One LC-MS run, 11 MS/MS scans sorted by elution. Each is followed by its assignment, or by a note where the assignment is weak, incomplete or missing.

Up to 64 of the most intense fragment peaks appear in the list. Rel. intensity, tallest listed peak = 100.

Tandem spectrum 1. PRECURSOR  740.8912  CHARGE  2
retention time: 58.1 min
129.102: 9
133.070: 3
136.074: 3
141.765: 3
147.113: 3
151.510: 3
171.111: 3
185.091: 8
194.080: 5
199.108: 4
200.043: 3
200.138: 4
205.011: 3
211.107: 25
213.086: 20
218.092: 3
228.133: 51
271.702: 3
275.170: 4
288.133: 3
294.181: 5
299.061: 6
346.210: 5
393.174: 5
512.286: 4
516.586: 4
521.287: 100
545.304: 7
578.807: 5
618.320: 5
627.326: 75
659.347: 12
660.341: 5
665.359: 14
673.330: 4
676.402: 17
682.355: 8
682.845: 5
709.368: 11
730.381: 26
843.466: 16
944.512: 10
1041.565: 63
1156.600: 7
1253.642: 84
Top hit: VQPDPTLANAQAGAK (high, 99%)
Calculated monoisotopic mass: 1479.7682 Da
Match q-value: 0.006
Precursor neutral mass: 1479.768 Da
Order not shown by the fragments: V1-Q2, A10-Q11, G13-A14
Marked peaks:
y1-H2O: 129.10
y1: 147.11
int(PT-CO): 171.11
int(PD-CO): 185.09
int(PT): 199.11
a2: 200.14
b2-NH3: 211.11
int(PD): 213.09
b2: 228.13
y3: 275.17
y4: 346.21
y11-H2O 2+: 512.29
y11 2+: 521.29
y6: 545.30
y12 2+: 578.81
y13-H2O 2+: 618.32
y13 2+: 627.33
y7: 659.35
y14-H2O 2+: 682.36
y14-NH3 2+: 682.85
y8: 730.38
y9: 843.47
y10: 944.51
y11: 1041.57
y12: 1156.60
y13: 1253.64

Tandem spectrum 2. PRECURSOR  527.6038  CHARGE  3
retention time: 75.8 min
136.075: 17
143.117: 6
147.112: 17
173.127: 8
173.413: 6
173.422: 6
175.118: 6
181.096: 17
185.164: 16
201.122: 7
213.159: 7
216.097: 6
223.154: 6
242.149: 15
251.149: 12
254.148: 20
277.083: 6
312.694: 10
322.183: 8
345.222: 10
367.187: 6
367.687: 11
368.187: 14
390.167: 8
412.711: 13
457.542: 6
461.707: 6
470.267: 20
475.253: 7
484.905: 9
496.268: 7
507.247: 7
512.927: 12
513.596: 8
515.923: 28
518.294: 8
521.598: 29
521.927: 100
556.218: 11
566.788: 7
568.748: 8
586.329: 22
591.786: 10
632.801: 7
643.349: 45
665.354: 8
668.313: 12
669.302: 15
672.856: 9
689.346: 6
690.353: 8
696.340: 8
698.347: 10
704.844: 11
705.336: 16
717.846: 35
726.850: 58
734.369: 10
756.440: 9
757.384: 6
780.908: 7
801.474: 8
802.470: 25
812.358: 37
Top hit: unidentified
Precursor neutral mass: 1579.790 Da

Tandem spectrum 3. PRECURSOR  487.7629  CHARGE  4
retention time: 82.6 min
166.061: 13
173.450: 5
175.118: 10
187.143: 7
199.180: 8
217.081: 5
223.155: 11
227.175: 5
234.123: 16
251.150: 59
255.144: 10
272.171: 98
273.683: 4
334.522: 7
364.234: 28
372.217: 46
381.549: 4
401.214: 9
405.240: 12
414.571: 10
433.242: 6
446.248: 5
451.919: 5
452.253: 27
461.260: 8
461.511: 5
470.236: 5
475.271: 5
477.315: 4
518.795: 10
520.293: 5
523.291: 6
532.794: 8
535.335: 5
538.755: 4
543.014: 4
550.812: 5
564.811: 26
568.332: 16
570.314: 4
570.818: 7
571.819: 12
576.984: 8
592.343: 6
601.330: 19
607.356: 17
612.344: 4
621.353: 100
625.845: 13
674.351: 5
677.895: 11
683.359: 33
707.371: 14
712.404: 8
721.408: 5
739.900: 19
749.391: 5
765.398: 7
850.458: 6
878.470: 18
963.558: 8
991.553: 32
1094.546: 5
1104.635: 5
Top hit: not identified
Precursor neutral mass: 1947.022 Da

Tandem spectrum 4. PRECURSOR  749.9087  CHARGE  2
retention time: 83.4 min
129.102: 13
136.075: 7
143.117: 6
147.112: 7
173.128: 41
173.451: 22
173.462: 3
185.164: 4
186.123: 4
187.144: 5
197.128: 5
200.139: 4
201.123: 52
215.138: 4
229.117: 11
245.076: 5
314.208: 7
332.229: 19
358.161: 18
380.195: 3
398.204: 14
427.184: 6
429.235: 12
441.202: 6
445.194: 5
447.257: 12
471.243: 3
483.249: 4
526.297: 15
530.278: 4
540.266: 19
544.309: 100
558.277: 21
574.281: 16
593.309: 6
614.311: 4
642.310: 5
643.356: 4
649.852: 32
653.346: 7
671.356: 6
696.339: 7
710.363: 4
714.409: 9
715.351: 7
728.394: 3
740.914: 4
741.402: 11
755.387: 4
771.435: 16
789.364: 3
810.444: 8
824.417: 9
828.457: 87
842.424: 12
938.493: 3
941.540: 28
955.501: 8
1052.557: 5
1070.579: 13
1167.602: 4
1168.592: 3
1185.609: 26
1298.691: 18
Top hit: TVIDEIGGGIPN(+0.98)GKK (high, 98%)
Calculated monoisotopic mass: 1497.8039 Da
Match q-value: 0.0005
Precursor neutral mass: 1497.803 Da
Order not shown by the fragments: T1-V2, G13-K14
Marked peaks:
y1-H2O: 129.10
y1: 147.11
a2: 173.13
int(GK): 186.12
b2: 201.12
int(ID): 229.12
int(DE): 245.08
b3: 314.21
y3: 332.23
int(IDE): 358.16
int(PN(+0.98)GK): 398.20
b4: 429.24
y4: 447.26
int(IDEI): 471.24
a5: 530.28
b5-H2O: 540.27
y5: 544.31
b5: 558.28
y12 2+: 593.31
y13 2+: 649.85
b6-H2O: 653.35
b6: 671.36
b7-H2O: 710.36
y7: 714.41
parent-H2O 2+: 740.91
parent-NH3 2+: 741.40
y8: 771.44
b9-H2O: 824.42
y9: 828.46
b9: 842.42
y10: 941.54
b10: 955.50
b11: 1052.56
y11: 1070.58
b12: 1167.60
y12-NH3: 1168.59
y12: 1185.61
y13: 1298.69

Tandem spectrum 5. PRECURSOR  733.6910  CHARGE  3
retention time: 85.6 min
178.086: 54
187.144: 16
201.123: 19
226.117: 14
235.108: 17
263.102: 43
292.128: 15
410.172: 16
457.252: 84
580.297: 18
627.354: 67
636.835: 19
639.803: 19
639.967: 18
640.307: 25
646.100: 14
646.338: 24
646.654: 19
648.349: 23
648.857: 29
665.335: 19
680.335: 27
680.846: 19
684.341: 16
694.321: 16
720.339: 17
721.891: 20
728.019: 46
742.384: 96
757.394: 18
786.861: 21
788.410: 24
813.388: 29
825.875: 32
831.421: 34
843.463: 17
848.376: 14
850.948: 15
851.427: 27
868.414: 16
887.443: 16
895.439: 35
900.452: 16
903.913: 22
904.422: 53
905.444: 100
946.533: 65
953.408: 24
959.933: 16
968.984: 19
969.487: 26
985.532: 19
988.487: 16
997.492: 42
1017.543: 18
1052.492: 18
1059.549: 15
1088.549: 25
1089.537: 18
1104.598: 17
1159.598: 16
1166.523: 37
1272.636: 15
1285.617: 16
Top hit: no reliable match
Precursor neutral mass: 2198.051 Da

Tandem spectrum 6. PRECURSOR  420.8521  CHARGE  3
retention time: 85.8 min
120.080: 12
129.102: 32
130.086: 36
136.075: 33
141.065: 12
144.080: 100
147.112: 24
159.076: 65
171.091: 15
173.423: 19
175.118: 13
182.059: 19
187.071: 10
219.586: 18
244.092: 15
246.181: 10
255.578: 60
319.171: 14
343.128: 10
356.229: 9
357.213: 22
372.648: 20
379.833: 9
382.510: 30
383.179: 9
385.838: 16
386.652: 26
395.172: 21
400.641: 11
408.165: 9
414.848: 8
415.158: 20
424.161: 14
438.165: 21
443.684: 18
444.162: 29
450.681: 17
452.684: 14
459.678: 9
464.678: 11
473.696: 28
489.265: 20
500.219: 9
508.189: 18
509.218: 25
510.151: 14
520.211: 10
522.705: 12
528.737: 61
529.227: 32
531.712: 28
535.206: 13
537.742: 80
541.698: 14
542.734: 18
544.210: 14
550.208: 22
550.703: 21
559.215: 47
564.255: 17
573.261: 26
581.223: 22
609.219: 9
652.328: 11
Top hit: DAGLDVYDQVK and a calcium ion in place of two protons (+37.947 Da), position not fixed by the fragments (fairly high, 90%)
Precursor neutral mass: 1259.534 Da
Marked peaks:
y1-H2O: 129.10
y1-NH3: 130.09
immonium Y: 136.08
y1: 147.11
a2: 159.08
b2: 187.07
b3: 244.09
y2: 246.18
y3-H2O: 356.23
y3-NH3: 357.21
y10 3+: 382.51
parent-H2O 3+: 414.85
y7-H2O 2+: 443.68
y7 2+: 452.68
y4: 489.27
y8-H2O 2+: 500.22
b5: 510.15
y9-H2O 2+: 528.74
y9-NH3 2+: 529.23
y9 2+: 537.74
y10-H2O 2+: 564.26
y10 2+: 573.26
a6: 581.22
b6: 609.22
y5: 652.33

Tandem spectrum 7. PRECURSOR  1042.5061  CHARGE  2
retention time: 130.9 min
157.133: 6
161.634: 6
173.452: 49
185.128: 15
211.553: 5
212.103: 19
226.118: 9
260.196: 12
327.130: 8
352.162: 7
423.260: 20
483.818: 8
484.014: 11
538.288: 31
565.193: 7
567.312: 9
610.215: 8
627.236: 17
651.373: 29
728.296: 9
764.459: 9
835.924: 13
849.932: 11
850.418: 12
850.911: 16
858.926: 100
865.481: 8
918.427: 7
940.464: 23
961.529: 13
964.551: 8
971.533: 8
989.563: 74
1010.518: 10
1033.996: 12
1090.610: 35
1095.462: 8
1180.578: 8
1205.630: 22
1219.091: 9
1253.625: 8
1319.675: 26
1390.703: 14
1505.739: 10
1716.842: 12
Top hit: FGYPNS(+27.99)ANDTPQLLDYLK (fairly high, 90%)
Calculated monoisotopic mass: 2082.9898 Da
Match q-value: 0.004
Precursor neutral mass: 2082.998 Da
Order not shown by the fragments: F1-G2, P4-N5, P11-Q12, L17-K18
Marked peaks:
int(PN): 212.10
int(PQ): 226.12
y2: 260.20
int(PNS(+27.99)): 327.13
y3: 423.26
y4: 538.29
int(PQLLD): 567.31
int(PNS(+27.99)AND): 627.24
y5: 651.37
y6: 764.46
y15-H2O 2+: 849.93
y15-NH3 2+: 850.42
y15 2+: 858.93
y16 2+: 940.46
y8: 989.56
parent-NH3 2+: 1034.00
y9: 1090.61
y10: 1205.63
y11: 1319.68
y12: 1390.70
y13: 1505.74
y15: 1716.84

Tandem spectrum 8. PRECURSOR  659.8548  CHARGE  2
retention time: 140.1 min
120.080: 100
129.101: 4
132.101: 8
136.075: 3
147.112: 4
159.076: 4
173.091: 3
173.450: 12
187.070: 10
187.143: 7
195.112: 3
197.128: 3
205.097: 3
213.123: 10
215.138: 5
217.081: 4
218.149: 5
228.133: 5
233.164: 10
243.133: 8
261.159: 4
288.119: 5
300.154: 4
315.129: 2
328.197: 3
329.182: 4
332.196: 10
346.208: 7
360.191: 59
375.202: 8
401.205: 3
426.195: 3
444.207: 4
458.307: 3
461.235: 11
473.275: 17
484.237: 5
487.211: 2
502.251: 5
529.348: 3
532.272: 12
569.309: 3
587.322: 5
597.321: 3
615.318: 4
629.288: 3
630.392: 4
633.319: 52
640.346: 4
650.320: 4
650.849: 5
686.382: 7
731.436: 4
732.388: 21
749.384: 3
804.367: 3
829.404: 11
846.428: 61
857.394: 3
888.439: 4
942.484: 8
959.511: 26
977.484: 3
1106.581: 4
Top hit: (+27.99)-IAFLNVTADQAK (fairly high, 90%)
Calculated monoisotopic mass: 1317.6929 Da
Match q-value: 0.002
Precursor neutral mass: 1317.695 Da
Order not shown by the fragments: I1-A2
Marked peaks:
immonium F: 120.08
y1-H2O: 129.10
y1: 147.11
int(AD-CO): 159.08
int(TA): 173.09
int(AD): 187.07
b2-H2O: 195.11
b2: 213.12
y2: 218.15
int(LN): 228.13
int(FL-CO): 233.16
int(FL): 261.16
int(TAD): 288.12
int(ADQ): 315.13
y3-H2O: 328.20
y3-NH3: 329.18
a3: 332.20
y3: 346.21
b3: 360.19
int(FLN): 375.20
y4-NH3: 444.21
y4: 461.24
b4: 473.28
y5: 532.27
b5-H2O: 569.31
b5: 587.32
y6: 633.32
parent-H2O 2+: 650.85
b6: 686.38
y7: 732.39
y8-NH3: 829.40
y8: 846.43
y9-NH3: 942.48
y9: 959.51
y10: 1106.58

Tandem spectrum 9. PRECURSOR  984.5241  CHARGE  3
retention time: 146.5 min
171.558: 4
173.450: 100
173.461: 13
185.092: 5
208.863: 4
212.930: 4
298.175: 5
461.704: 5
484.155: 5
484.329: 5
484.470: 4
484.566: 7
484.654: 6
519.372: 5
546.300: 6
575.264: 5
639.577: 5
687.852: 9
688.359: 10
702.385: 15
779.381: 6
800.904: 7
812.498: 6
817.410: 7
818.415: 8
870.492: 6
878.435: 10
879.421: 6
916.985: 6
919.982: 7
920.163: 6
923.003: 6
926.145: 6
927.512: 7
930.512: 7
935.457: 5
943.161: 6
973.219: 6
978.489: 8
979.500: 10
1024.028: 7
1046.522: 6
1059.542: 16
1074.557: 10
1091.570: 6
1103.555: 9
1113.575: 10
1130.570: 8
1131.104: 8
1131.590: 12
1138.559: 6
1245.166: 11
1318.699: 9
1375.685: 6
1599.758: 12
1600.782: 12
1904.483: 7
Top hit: TTIFNLLTGVYKPDAGSIELDGVNVTGR as its M+1 isotope (fairly high, 90%)
Calculated monoisotopic mass: 2949.5448 Da
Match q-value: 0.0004
Precursor neutral mass: 2950.550 Da (M+1 peak)
Order not shown by the fragments: T1-L6, G9-I18, G22-V23, N24-R28
Marked peaks:
b2-H2O: 185.09
b3-H2O: 298.18
y5: 546.30
y7: 702.39
y8: 817.41
y8 isotope: 818.42
y9: 930.51
y20 2+: 1024.03
y10: 1059.54
y21 2+: 1074.56
y22 2+: 1131.10

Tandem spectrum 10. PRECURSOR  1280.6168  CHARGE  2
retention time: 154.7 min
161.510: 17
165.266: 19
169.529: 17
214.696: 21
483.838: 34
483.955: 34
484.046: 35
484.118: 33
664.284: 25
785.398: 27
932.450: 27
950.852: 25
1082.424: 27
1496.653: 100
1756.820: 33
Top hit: AGTGFAQGIFLPFGITVDDAC[+58.0055]TGSR as its M+1 isotope (low, 60%)
Precursor neutral mass: 2559.219 Da (M+1 peak)
Marked peaks:
b9-H2O: 785.40
b10-H2O: 932.45
y10: 1082.42
y14: 1496.65
y16: 1756.82

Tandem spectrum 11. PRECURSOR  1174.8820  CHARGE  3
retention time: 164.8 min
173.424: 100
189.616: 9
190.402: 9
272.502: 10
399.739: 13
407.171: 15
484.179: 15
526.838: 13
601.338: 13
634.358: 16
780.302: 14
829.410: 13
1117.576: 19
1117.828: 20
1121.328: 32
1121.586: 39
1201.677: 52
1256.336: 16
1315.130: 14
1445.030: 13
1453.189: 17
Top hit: DGSDIEYISDGYFHESEFASAPAFDILIDGIK as its M+1 isotope (low, 60%)
Precursor neutral mass: 3521.624 Da (M+1 peak)
Marked peaks:
y11 2+: 601.34
b7: 780.30
y11: 1201.68
y24 2+: 1315.13
y26 2+: 1453.19

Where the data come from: Sample conditions: material: cell lysate; treatment: vehicle (DMSO); time: 4 h. The protease used was trypsin. Instrument used: Orbitrap Fusion.